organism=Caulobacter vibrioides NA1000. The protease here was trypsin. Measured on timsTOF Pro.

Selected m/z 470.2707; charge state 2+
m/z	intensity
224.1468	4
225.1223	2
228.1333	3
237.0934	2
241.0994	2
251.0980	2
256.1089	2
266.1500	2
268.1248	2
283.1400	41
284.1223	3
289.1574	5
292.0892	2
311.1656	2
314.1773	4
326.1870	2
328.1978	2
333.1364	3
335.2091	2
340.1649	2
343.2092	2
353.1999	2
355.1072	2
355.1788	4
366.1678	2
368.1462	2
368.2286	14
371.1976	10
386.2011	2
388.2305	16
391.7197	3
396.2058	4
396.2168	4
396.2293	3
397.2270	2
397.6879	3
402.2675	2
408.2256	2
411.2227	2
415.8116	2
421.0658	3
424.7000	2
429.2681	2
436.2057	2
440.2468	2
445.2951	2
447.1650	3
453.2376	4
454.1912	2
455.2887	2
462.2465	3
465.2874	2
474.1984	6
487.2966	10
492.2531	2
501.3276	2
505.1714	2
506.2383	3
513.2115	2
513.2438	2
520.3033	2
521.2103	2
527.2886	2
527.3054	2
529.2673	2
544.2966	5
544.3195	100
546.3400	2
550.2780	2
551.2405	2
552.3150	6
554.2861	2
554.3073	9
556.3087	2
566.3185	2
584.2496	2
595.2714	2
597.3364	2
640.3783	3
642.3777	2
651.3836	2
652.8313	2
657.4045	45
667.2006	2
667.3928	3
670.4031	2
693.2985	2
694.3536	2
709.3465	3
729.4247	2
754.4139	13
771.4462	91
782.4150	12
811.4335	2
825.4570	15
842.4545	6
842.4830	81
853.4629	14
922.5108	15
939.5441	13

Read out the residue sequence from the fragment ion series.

The precursor m/z of 470.2707 at charge 2+ translates to a neutral mass of 938.527 Da.

From a start of water plus a proton (19.018), the y ions read from the C-terminal end:
y2 289.1574: +270.1396 = a gap, perhaps N + R
y3 388.2305: +99.0731 = V
y4 487.2966: +99.0661 = V
y5 544.3195: +57.0229 = G
y6 657.4045: +113.0850 = L/I
y7 771.4462: +114.0417 = N
y8 842.4830: +71.0368 = A
What remains between the final y ion and the whole peptide (MH+)? 97.05 = P

b ions read from the N-terminal end; the starting point is a proton (1.007):
b? 283.1400: +282.1327 = an open gap
b? 396.2293: +113.0893 = L/I
b? 552.3150: +156.0857 = a gap, perhaps R, or G + V
b? 651.3836: +99.0686 = V
From the final b ion to the whole peptide (MH+ minus water): 270.14 = a gap, perhaps N + R

Reading, N- to C-terminus: PANLGVV[270.1396] (unresolved stretches are given as masses). Mass does not tell L from I, so L stands for either.

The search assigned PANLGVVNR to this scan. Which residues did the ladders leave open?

NR weighs 270.144, for the gap of 270.1396.
The whole peptide comes to 938.530 Da, against 938.527 measured.

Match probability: 99%
Fragment annotation: 544.3195 is y5+, 771.4462 is y7+, 842.4830 is y8+, 657.4045 is y6+, 283.1400 is b3+, 388.2305 is y3+, 825.4570 is y8-NH3+, 368.2286 is a4+, 754.4139 is y7-NH3+, 487.2966 is y4+, 552.3150 is b6+, 289.1574 is y2+, 640.3783 is y6-NH3+, 396.2293 is b4+, 228.1333 is internal NL, 527.2886 is y5-NH3+, 651.3836 is b7+